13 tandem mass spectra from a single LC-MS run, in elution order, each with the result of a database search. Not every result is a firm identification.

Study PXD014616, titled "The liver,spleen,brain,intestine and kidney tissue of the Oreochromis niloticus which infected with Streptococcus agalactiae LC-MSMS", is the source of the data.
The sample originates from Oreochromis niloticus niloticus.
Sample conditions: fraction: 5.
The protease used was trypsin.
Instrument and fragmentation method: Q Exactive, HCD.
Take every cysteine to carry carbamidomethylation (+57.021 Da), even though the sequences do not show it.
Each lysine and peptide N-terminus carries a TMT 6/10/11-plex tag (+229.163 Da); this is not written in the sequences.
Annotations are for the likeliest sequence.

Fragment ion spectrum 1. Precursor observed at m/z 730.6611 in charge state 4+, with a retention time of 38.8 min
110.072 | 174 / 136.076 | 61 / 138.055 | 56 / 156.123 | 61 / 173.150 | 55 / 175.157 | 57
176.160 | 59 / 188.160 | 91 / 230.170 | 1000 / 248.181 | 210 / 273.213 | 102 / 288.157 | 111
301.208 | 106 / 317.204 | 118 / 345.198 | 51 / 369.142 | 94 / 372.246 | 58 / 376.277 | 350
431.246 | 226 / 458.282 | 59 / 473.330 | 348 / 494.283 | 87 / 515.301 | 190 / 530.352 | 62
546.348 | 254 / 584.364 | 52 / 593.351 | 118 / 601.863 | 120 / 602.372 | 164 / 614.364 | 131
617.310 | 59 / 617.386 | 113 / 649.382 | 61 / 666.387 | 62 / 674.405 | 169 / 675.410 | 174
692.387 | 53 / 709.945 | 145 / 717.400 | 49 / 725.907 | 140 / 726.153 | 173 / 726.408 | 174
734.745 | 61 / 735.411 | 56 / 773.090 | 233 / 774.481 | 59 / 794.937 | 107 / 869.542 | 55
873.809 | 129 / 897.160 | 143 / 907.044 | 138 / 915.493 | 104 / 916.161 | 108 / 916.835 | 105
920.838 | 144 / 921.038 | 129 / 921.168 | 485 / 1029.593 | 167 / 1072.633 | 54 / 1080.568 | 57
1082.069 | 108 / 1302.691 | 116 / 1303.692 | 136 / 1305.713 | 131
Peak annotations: intact tag at 230.170, a1 at 273.213, b1 at 301.208, b2 at 372.246, y1 at 376.277, y2 at 473.330, y3-H2O at 584.364, y6-NH3++ at 593.351, y6++ at 601.863, y3 at 602.372, y10+++ at 649.382, y7++ at 666.387, y11+++ at 692.387, y4 at 717.400, precursor-H2O++++ at 725.907, precursor-NH3++++ at 726.153, precursor-NH3++++ 13C at 726.408, b13+++ at 734.745, y12+++ at 735.411, b14+++ at 773.090, y9++ at 794.937
Peptide: AALTEEEKQEEQKDEPK at M+1
Conf.: 99%
Neutral mass: 2918.615 Da (M+1 peak)

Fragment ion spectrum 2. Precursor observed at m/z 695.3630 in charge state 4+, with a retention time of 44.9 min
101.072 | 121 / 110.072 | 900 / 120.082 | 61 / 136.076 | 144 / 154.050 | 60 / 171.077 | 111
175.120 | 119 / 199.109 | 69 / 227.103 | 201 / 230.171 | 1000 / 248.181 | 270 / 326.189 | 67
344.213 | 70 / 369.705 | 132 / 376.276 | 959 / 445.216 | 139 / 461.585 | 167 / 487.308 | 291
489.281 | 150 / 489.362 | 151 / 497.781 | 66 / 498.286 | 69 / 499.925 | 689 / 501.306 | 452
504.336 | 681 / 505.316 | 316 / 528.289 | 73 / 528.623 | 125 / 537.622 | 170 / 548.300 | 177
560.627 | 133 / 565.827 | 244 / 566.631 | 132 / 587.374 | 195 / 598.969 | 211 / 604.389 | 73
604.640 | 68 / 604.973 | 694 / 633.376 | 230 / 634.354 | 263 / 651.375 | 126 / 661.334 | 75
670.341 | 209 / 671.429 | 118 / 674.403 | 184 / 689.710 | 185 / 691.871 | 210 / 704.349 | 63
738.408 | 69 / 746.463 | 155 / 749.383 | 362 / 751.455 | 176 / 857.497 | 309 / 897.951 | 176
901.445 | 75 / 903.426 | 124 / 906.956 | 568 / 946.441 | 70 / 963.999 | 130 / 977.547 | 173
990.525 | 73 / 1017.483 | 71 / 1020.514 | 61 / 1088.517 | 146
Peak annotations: immonium Q at 101.072, immonium H at 110.072, intact tag at 230.171, y3++ at 326.189, y4++ at 369.705, y1 at 376.276, b8+++ at 461.585, y2-NH3 at 487.308, b9+++ at 499.925, b5++ at 501.306, y2 at 504.336, b10+++ at 537.622, b6++ at 565.827, b11+++ at 566.631, y3-CH4SO at 587.374, b12+++ at 604.973, b7++ at 634.354, y3 at 651.375, y4-CH4SO at 674.403, b8++ at 691.871, y4 at 738.408, b9++ at 749.383, b12-H2O++ at 897.951, b12++ at 906.956, y14++ at 946.441, b14++ at 1020.514
Peptide: EGLKDEHDDLSDLNSM(+15.99)QK at M+1
Conf.: 99%
Neutral mass: 2777.423 Da (M+1 peak)

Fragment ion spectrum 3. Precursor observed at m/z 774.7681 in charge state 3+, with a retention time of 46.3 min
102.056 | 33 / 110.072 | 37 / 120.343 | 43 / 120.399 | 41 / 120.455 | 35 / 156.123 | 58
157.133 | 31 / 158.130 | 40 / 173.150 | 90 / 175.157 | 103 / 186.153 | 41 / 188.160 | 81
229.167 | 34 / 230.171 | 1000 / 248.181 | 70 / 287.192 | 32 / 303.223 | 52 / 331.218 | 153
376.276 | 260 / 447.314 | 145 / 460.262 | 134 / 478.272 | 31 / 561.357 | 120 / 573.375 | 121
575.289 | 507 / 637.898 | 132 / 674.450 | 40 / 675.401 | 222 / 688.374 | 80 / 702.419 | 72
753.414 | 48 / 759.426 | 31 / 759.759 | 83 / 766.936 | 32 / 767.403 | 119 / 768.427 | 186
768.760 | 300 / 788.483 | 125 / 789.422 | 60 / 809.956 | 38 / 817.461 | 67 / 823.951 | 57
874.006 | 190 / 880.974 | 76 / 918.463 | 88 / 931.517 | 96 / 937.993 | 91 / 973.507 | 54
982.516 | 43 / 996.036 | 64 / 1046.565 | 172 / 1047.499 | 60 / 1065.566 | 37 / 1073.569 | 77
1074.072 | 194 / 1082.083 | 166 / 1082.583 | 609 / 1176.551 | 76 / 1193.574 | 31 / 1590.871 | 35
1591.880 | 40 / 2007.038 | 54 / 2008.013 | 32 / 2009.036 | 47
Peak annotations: immonium E at 102.056, intact tag at 230.171, a1 at 303.223, b1 at 331.218, y1 at 376.276, y2 at 447.314, b2 at 460.262, y3 at 561.357, y6++ at 573.375, b3 at 575.289, y7++ at 637.898, y4 at 675.401, b4 at 688.374, y8++ at 702.419, y9++ at 766.936, b9++ at 767.403, precursor-H2O+++ at 768.427, precursor-NH3+++ at 768.760, y5 at 788.483, b5 at 789.422, y10++ at 817.461, b10++ at 823.951, y11++ at 874.006, b11++ at 880.974, b6 at 918.463, y12++ at 931.517, b12++ at 937.993, b13++ at 973.507, y13++ at 996.036, b7 at 1047.499, b8 at 1176.551
Peptide: TEDLTEEEKLNNAK at M+1
Conf.: 99%
Neutral mass: 2321.282 Da (M+1 peak)

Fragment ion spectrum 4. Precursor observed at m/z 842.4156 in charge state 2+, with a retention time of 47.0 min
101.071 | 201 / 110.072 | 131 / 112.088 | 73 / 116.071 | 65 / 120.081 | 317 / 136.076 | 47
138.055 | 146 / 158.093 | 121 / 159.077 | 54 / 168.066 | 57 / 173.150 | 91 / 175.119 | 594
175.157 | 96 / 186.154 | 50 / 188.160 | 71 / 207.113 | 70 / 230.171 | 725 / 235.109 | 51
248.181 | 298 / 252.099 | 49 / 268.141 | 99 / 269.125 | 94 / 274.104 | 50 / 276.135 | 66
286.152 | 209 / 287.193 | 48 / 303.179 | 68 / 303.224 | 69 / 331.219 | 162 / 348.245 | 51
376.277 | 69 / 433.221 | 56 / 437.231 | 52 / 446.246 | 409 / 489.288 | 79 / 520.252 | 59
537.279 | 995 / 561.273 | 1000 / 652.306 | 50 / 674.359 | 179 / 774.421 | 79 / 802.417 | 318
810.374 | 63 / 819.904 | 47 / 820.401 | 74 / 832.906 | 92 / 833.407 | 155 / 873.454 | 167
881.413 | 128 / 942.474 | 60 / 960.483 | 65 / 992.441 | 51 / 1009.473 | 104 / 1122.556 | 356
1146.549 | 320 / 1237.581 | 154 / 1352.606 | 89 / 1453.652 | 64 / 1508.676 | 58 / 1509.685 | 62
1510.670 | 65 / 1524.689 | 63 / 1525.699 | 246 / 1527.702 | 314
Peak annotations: immonium Q at 101.071, immonium R-NH3 at 112.088, immonium F at 120.081, y1-NH3 at 158.093, int AS at 159.077, y1 at 175.119, int SF-CO at 207.113, intact tag at 230.171, int SF at 235.109, int SAD at 274.104, int FQ at 276.135, y2-NH3 at 286.152, y2 at 303.179, a1 at 303.224, b1 at 331.219, y3-NH3 at 433.221, b2 at 446.246, y4-NH3 at 520.252, y4 at 537.279, b3 at 561.273, y5 at 652.306, b4 at 674.359, a5 at 774.421, b5 at 802.417, y7 at 810.374, precursor-H2O++ at 832.906, precursor-NH3++ at 833.407, b6 at 873.454, y8 at 881.413, b7-H2O at 942.474, b7 at 960.483, y9-NH3 at 992.441, y9 at 1009.473, y10 at 1122.556, b9 at 1146.549, y11 at 1237.581, y12 at 1352.606
Peptide: TDDLQASADSFQR at M+1
Conf.: 99%
Neutral mass: 1682.817 Da (M+1 peak)

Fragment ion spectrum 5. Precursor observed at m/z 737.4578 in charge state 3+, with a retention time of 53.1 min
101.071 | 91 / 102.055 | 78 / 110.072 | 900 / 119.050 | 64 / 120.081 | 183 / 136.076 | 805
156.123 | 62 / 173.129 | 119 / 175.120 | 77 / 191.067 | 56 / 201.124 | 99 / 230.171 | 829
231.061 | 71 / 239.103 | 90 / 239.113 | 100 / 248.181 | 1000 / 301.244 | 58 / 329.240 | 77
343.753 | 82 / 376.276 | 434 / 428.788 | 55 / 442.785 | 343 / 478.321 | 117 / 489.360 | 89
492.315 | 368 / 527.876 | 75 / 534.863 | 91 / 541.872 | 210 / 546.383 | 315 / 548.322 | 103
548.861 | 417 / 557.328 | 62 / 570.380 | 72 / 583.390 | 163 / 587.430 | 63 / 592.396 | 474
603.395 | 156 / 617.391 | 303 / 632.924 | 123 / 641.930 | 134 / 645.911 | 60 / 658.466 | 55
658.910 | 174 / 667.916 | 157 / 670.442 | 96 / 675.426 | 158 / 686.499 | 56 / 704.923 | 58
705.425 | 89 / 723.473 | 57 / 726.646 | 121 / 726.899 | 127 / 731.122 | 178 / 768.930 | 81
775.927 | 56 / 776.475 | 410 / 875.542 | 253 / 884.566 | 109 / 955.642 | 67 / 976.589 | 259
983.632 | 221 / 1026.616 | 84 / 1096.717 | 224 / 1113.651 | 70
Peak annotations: immonium E at 102.055, immonium H at 110.072, int TV-CO at 173.129, int TV at 201.124, intact tag at 230.171, int HT at 239.113, y1 at 376.276, b4++ at 442.785, y2 at 489.360, b5++ at 492.315, y3 at 546.383, y8-H2O++ at 548.322, b6++ at 548.861, y8++ at 557.328, b1 at 587.430, b7++ at 617.391, b2 at 658.466, b8-H2O++ at 658.910, b8++ at 667.916, y4 at 675.426, precursor-H2O+++ at 731.122, y5 at 776.475, y6 at 875.542, b4 at 884.566, a5 at 955.642, y7 at 976.589, b5 at 983.632, b6 at 1096.717, y8 at 1113.651
Peptide: KAPEVIHTVTEGLK at M+1
Conf.: 99%
Neutral mass: 2209.352 Da (M+1 peak)

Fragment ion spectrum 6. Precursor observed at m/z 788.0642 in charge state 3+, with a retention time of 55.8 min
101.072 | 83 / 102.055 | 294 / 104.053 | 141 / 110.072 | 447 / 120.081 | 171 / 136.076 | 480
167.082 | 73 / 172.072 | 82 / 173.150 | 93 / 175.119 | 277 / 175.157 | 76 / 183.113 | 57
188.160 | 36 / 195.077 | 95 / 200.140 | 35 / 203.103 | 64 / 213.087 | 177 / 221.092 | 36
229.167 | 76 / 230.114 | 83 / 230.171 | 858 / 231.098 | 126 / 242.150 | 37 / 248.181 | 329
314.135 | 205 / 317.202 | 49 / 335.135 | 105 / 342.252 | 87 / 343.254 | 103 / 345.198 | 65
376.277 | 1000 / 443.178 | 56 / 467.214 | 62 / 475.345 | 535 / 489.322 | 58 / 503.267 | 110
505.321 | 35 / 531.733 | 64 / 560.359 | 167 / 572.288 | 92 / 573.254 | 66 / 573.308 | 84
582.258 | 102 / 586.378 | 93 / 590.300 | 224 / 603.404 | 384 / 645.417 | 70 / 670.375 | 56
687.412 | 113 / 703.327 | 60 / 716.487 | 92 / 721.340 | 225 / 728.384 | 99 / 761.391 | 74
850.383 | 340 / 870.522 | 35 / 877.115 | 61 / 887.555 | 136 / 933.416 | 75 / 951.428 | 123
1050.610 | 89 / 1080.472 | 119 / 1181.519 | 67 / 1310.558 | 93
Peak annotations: immonium Q at 101.072, immonium E at 102.055, immonium M at 104.053, immonium Y at 136.076, int GN at 172.072, int ET-CO at 203.103, int ET-H2O at 213.087, int YG at 221.092, intact tag at 230.171, int ET at 231.098, int LQ at 242.150, a1 at 317.202, int YGN at 335.135, b1 at 345.198, y1 at 376.277, y2 at 475.345, b3 at 503.267, b4-H2O at 572.288, y3-NH3 at 586.378, b4 at 590.300, y3 at 603.404, b5-H2O at 703.327, y4 at 716.487, b5 at 721.340, b6 at 850.383, y6-NH3 at 870.522, y6 at 887.555, b7-H2O at 933.416, b7 at 951.428, y7 at 1050.610, b8 at 1080.472, b9 at 1181.519, b10 at 1310.558
Peptide: DSASMETETEYGNLQVK at M+2
Conf.: 99%
Neutral mass: 2361.171 Da (M+2 peak)

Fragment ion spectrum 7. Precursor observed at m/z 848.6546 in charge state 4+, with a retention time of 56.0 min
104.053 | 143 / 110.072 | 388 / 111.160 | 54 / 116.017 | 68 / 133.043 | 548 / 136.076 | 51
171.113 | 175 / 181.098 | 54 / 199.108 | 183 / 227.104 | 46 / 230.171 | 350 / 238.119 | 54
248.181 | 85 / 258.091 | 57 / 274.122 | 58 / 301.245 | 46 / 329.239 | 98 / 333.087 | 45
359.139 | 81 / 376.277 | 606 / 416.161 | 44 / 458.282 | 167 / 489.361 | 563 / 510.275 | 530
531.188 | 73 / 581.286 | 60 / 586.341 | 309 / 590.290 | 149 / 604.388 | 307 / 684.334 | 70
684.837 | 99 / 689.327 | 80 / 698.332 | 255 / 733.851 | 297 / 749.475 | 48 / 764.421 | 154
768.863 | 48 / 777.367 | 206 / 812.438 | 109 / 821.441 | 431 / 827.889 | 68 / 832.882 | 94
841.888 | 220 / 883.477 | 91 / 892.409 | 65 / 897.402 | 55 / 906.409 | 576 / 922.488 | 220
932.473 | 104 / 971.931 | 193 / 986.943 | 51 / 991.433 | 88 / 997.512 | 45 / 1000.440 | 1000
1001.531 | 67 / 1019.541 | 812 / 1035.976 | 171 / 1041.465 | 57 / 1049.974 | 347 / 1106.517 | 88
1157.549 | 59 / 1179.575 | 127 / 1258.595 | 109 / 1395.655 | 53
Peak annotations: immonium M at 104.053, immonium H at 110.072, immonium C(cam) at 133.043, int PT-CO at 171.113, int PT-H2O at 181.098, int PT at 199.108, int PE at 227.104, intact tag at 230.171, int CP at 258.091, int LC at 274.122, a1 at 301.245, b1 at 329.239, int GCD at 333.087, int CPT at 359.139, y1 at 376.277, int CPTG at 416.161, b2 at 458.282, y2 at 489.361, y7++ at 510.275, int PTGCD at 531.188, y8-H2O++ at 581.286, b3 at 586.341, y8++ at 590.290, y3 at 604.388, b11-H2O++ at 689.327, b11++ at 698.332, b12++ at 733.851, y4 at 764.421, b13++ at 777.367, b5 at 812.438, y5 at 821.441, b14-H2O++ at 832.882, b14++ at 841.888, b6 at 883.477, b15-H2O++ at 897.402, b15++ at 906.409, y6 at 922.488, b16++ at 971.931, b17-H2O++ at 991.433, b8 at 997.512, b17++ at 1000.440, y7-H2O at 1001.531, y7 at 1019.541, b18-NH3++ at 1041.465, b18++ at 1049.974, b19++ at 1106.517, b9 at 1157.549, y8 at 1179.575, b10 at 1258.595, b11 at 1395.655
Peptide: VEQPEAGGCTHASEEMGVLCPTGCDLK at M+1
Conf.: 99%
Neutral mass: 3390.589 Da (M+1 peak)

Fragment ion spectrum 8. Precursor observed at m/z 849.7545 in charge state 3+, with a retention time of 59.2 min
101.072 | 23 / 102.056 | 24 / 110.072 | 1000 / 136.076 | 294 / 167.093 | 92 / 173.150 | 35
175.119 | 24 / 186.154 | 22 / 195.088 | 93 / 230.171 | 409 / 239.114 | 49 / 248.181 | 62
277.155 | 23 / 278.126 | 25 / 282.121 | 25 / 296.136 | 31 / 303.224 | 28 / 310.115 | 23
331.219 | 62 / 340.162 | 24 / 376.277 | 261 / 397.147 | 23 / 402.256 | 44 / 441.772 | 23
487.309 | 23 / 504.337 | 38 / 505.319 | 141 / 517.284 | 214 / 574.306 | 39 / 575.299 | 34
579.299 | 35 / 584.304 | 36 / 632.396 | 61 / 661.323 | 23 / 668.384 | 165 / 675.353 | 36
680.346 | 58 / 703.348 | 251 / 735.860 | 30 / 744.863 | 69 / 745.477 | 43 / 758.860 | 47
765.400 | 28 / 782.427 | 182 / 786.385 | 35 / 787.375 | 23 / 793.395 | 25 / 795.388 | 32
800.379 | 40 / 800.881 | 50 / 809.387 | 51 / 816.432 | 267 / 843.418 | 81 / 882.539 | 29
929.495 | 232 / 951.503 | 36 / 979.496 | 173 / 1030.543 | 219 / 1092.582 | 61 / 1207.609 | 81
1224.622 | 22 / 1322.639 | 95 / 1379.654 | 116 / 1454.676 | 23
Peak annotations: immonium E at 102.056, immonium H at 110.072, immonium Y at 136.076, int GH-CO at 167.093, int GH at 195.088, intact tag at 230.171, int HT at 239.114, int LY at 277.155, int GHT-H2O at 278.126, int GHT at 296.136, a1 at 303.224, int DGH at 310.115, b1 at 331.219, y1 at 376.277, b2 at 402.256, y2-H2O at 487.309, y2 at 505.319, b3 at 517.284, b4 at 574.306, y7-H2O++ at 575.299, y7++ at 584.304, y9-H2O++ at 661.323, y3 at 668.384, a5 at 675.353, b5 at 703.348, b12++ at 758.860, y4-NH3 at 765.400, y4 at 782.427, b13-H2O++ at 800.379, b13-H2O++ 13C at 800.881, b13++ at 809.387, b6 at 816.432, precursor-H2O+++ at 843.418, y5 at 929.495, a7 at 951.503, b7 at 979.496, y6 at 1030.543, b8 at 1092.582, b9 at 1207.609, y8 at 1224.622, b10 at 1322.639, b11 at 1379.654, y10 at 1454.676
Peptide: TADGELYIDDGHTFNYEK at M+1
Conf.: 99%
Neutral mass: 2546.242 Da (M+1 peak)

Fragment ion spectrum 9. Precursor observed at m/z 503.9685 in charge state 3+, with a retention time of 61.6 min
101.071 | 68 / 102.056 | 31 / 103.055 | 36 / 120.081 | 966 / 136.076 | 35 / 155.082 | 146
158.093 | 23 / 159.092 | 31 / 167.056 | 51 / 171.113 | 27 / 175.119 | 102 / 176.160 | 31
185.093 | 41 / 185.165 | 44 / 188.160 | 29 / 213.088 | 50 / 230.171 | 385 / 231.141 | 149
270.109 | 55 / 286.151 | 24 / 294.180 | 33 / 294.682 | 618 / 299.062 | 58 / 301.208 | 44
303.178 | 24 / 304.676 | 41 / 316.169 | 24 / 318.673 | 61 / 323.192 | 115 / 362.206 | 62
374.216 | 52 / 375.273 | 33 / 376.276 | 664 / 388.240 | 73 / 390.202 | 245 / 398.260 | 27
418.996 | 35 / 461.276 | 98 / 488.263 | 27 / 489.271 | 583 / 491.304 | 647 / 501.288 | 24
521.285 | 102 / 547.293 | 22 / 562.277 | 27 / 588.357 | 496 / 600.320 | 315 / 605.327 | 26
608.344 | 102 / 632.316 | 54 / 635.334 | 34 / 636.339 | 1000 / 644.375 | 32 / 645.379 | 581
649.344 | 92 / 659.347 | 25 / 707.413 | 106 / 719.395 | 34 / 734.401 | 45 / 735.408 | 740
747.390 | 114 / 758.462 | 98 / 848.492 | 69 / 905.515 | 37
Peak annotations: immonium F at 120.081, int GP at 155.082, int IG at 171.113, int PD-CO at 185.093, int PD at 213.088, intact tag at 230.171, int GPD at 270.109, y3++ at 294.682, y4++ at 323.192, a1 at 362.206, y1 at 376.276, b1 at 390.202, a2 at 461.276, b2 at 489.271, y2 at 491.304, y3 at 588.357, a3 at 608.344, b3 at 636.339, y4 at 645.379, y5 at 758.462
Peptide: CVFIIGPDK at M+3
Conf.: 99%
Neutral mass: 1508.884 Da (M+3 peak)

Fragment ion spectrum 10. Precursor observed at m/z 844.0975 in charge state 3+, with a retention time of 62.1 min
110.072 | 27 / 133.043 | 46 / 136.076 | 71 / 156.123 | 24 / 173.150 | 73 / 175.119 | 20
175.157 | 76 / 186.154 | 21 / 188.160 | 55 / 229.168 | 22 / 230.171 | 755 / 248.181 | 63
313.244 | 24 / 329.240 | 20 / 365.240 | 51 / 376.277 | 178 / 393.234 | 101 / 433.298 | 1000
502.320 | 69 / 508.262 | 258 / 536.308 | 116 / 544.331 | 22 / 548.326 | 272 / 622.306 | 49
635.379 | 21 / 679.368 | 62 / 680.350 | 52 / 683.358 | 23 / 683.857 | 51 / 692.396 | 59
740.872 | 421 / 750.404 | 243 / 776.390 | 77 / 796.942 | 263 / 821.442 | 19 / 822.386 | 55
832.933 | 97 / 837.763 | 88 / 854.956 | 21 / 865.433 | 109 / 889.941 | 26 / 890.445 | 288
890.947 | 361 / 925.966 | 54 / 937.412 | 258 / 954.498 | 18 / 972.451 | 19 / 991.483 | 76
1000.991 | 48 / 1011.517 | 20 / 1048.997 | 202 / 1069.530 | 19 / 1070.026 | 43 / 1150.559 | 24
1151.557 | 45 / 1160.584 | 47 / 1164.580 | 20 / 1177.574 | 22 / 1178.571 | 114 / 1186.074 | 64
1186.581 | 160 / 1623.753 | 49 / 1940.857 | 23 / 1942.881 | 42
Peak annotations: immonium Y at 136.076, intact tag at 230.171, a1 at 365.240, y1 at 376.277, b1 at 393.234, y2 at 433.298, b2 at 508.262, int DAK at 544.331, y3 at 548.326, b3 at 622.306, y4 at 679.368, b8++ at 683.358, b8++ 13C at 683.857, b9++ at 740.872, y5 at 750.404, b10++ at 776.390, y11++ at 796.942, b5 at 822.386, b11++ at 832.933, precursor-H2O+++ at 837.763, y6 at 865.433, b12++ at 890.445, b12++ 13C at 890.947, b13++ at 925.966, b6 at 937.412, y14++ at 954.498, b14++ at 991.483, y15++ at 1011.517, b15++ at 1048.997, y9 at 1164.580
Peptide: YDNAEDAKDALDAMN(+0.98)GK at M+1
Conf.: 90%
Neutral mass: 2529.271 Da (M+1 peak)

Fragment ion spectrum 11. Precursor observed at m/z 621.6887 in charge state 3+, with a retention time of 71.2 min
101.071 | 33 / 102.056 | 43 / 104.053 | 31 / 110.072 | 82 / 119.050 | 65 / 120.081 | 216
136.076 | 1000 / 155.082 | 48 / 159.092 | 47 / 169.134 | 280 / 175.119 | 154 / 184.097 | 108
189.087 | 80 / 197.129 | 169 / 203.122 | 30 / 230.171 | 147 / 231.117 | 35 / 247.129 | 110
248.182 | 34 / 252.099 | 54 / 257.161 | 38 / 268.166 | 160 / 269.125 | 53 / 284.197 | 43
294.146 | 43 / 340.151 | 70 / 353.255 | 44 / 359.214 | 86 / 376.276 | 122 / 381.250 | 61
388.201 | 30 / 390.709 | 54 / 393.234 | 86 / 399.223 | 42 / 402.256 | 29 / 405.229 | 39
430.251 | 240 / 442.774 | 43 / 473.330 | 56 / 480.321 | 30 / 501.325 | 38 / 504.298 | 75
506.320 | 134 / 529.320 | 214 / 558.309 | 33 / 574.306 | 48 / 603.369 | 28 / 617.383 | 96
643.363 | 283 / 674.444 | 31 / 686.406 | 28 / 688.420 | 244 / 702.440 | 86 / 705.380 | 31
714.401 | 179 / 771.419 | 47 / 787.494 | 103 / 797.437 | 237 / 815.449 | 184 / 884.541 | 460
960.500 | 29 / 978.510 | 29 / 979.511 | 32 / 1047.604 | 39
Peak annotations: immonium E at 102.056, immonium M at 104.053, immonium Y at 136.076, int PV-CO at 169.134, y1 at 175.119, int PV at 197.129, int VM-CO at 203.122, intact tag at 230.171, int VM at 231.117, y2-NH3 at 257.161, int PVA at 268.166, int VAI at 284.197, b1 at 359.214, int PVAI at 381.250, y3-NH3 at 388.201, a2 at 402.256, y3 at 405.229, b2 at 430.251, y8++ at 442.774, int PVAIV at 480.321, a3 at 501.325, y4 at 504.298, b3 at 529.320, y5 at 617.383, b4 at 643.363, a5 at 686.406, y6 at 688.420, b5 at 714.401, y7 at 787.494, b6-H2O at 797.437, b6 at 815.449, y8 at 884.541, b7-H2O at 960.500, b7 at 978.510, b7 13C at 979.511, y9 at 1047.604
Peptide: EAVNATYPVAIVMVR at M+1
Conf.: 99%
Neutral mass: 1862.044 Da (M+1 peak)

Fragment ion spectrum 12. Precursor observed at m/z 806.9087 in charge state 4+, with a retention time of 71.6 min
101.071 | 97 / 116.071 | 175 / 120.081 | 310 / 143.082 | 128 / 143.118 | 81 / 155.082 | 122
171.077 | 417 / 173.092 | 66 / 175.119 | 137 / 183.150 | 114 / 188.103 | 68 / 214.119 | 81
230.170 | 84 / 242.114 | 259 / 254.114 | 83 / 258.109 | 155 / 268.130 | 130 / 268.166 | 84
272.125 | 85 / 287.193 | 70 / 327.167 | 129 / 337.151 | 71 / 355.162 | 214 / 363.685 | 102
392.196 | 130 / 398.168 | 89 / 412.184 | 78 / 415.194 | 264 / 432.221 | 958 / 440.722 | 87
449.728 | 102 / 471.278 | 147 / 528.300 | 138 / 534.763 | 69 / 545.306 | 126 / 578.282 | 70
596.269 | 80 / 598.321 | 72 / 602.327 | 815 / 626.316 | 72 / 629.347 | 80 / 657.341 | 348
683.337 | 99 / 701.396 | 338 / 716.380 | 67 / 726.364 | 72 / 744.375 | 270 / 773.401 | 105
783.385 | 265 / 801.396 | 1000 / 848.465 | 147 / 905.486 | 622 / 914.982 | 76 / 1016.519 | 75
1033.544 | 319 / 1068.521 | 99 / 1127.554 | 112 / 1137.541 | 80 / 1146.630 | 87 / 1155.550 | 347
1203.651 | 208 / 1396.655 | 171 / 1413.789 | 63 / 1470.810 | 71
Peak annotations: immonium Q at 101.071, immonium F at 120.081, int P(+15.99)G-CO at 143.082, int GP at 155.082, int P(+15.99)G at 171.077, y1 at 175.119, intact tag at 230.170, int PSG at 242.114, int P(+15.99)GT-H2O at 254.114, int P(+15.99)GS at 258.109, int GPP(+15.99) at 268.130, int GPL at 268.166, int P(+15.99)GT at 272.125, b1 at 287.193, int SGPP(+15.99) at 355.162, int P(+15.99)GAP(+15.99)G at 412.184, y4-NH3 at 415.194, y4 at 432.221, b3 at 471.278, b4 at 528.300, y5 at 545.306, y6 at 602.327, a5 at 629.347, b5 at 657.341, y7 at 701.396, a6 at 716.380, b6-H2O at 726.364, b6 at 744.375, a7 at 773.401, b7-H2O at 783.385, b7 at 801.396, y8 at 848.465, y9 at 905.486, y19++ at 914.982, y10-NH3 at 1016.519, y10 at 1033.544, b10 at 1068.521, a11 at 1127.554, b11-H2O at 1137.541, y11 at 1146.630, b11 at 1155.550, y12 at 1203.651, b14 at 1396.655, y14 at 1413.789, y15 at 1470.810
Peptide: GPSGESGPP(+15.99)GSP(+15.99)GAP(+15.99)GTSGPLGLQGFVGLP(+15.99)GSR
Conf.: 70%
Neutral mass: 3223.606 Da

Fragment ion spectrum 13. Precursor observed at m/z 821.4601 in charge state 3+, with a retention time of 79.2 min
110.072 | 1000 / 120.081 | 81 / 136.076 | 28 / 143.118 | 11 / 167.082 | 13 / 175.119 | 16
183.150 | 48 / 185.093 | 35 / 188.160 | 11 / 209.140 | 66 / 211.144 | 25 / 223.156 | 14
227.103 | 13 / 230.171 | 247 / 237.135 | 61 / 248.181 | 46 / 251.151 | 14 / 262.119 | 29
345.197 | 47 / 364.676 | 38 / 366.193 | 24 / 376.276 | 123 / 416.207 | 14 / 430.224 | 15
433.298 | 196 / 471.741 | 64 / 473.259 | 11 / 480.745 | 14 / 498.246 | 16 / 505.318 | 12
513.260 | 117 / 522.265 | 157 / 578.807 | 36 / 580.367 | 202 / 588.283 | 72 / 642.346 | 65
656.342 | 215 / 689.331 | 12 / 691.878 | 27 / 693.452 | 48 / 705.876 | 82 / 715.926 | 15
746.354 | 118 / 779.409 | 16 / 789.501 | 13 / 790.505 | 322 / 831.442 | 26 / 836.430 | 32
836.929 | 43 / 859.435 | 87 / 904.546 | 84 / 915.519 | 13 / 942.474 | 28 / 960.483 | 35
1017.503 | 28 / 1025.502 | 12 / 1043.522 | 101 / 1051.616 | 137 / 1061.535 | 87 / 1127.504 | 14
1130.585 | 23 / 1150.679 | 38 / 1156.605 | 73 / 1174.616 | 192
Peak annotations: immonium H at 110.072, immonium F at 120.081, int PI-CO at 183.150, int HV-CO at 209.140, int PI at 211.144, int LH-CO at 223.156, intact tag at 230.171, int HV at 237.135, int LH at 251.151, int FN at 262.119, b1 at 345.197, y1 at 376.276, y2 at 433.298, b2 at 473.259, int HVFN at 498.246, y3 at 580.367, b3 at 588.283, b10++ at 656.342, b4 at 689.331, y4 at 693.452, b11++ at 705.876, b5 at 746.354, b12++ at 779.409, y5 at 790.505, a6 at 831.442, b13++ at 836.430, b13++ 13C at 836.929, b6 at 859.435, y6 at 904.546, b7-H2O at 942.474, b7 at 960.483, b8-H2O at 1043.522, y7 at 1051.616, b8 at 1061.535, y8 at 1150.679, b9-H2O at 1156.605, b9 at 1174.616
Peptide: DQDTGLTTLHVFNPIFGK at M+1
Conf.: 99%
Neutral mass: 2461.358 Da (M+1 peak)